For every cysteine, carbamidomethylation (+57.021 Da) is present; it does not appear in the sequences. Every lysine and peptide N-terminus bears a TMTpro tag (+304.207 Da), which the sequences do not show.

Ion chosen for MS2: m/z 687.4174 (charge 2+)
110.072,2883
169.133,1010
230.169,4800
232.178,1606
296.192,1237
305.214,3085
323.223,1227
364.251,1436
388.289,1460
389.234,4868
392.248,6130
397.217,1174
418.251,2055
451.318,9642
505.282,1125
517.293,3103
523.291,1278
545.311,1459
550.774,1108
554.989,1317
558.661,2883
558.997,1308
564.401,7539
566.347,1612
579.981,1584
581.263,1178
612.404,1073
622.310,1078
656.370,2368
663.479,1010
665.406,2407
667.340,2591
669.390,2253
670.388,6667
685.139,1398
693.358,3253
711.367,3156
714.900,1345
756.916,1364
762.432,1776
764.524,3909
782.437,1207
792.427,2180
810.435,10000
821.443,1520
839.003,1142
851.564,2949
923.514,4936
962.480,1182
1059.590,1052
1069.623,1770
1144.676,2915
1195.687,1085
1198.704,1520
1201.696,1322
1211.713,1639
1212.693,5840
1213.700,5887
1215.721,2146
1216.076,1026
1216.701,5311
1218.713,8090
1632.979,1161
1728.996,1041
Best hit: SMSTVLK
Posterior probability: 0.50
Alternative assignments: SMSTVIK - 0.50
I/L variants: identical fragment masses.
Observed mass: 1372.820 Da
Peak annotations under the best match: 451.32 = y1+, 564.40 = y2+, 663.48 = y3+, 764.52 = y4+, 851.56 = y5+, 392.25 = b1+, 523.29 = b2+, 711.37 = b4+, 810.44 = b5+, 923.51 = b6+, 505.28 = b2-H2O+, 693.36 = b4-H2O+, 792.43 = b5-H2O+, 364.25 = a1+, 782.44 = a5+, 305.21 = whole tag

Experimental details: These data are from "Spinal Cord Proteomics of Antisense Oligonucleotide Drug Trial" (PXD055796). Source species: Homo sapiens. Conditions of this sample: run type: fraction series; material: spinal cord tissue; extract: high-pH reversed-phase peptide fraction; fraction: 23. The protease used was trypsin. Acquisition details: instrument Orbitrap Astral, fragmentation HCD.